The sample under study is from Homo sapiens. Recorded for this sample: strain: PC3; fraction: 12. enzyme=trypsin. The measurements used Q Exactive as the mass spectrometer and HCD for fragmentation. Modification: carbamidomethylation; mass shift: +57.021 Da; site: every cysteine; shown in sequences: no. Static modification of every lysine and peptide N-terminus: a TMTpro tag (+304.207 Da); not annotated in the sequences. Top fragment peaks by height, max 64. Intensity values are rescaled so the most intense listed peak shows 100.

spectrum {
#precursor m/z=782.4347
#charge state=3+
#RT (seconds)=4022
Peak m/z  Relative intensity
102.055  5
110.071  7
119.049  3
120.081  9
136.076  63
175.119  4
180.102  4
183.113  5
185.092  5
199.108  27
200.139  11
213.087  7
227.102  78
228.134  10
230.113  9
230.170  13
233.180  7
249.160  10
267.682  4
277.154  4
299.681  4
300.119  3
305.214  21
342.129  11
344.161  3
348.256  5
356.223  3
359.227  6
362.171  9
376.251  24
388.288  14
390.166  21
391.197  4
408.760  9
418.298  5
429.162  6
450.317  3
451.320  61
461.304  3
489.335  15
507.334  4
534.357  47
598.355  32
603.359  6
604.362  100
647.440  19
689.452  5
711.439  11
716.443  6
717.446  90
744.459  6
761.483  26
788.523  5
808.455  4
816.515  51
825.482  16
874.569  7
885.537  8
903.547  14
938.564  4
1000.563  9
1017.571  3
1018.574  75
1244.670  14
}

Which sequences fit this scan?
ALDLVSDPEYINLM(+15.99)K [very strong, 99%]

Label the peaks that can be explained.
451.32  y1+
598.36  y2+
299.68  y2++
711.44  y3+
356.22  y3++
825.48  y4+
938.56  y5+
376.25  b1+
489.34  b2+
604.36  b3+
717.45  b4+
816.52  b5+
903.55  b6+
1018.57  b7+
1244.67  b9+
534.36  y2-CH4SO+
267.68  y2-CH4SO++
647.44  y3-CH4SO+
761.48  y4-CH4SO+
808.46  y4-NH3+
874.57  y5-CH4SO+
885.54  b6-H2O+
1000.56  b7-H2O+
348.26  a1+
689.45  a4+
788.52  a5+
185.09  internal DP-CO
199.11  internal PE-CO
200.14  internal IN-CO
213.09  internal DP
227.10  internal PE
228.13  internal IN
249.16  internal YI-CO
277.15  internal YI
300.12  internal SDP
342.13  internal DPE
390.17  internal PEY
391.20  internal YIN
429.16  internal SDPE
102.06  E immonium
136.08  Y immonium
305.21  whole tag

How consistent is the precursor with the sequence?
The expected m/z is 782.4355, making the error -1.0 ppm.

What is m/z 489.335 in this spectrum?
Peak m/z 489.335 -> b2+: the first 2 residues (AL), charge 1+.

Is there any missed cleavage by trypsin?
There are none.

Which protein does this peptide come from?
Ubiquitin carboxyl-terminal hydrolase MINDY-3 (MINDY3, Q9H8M7), residues 334 to 348.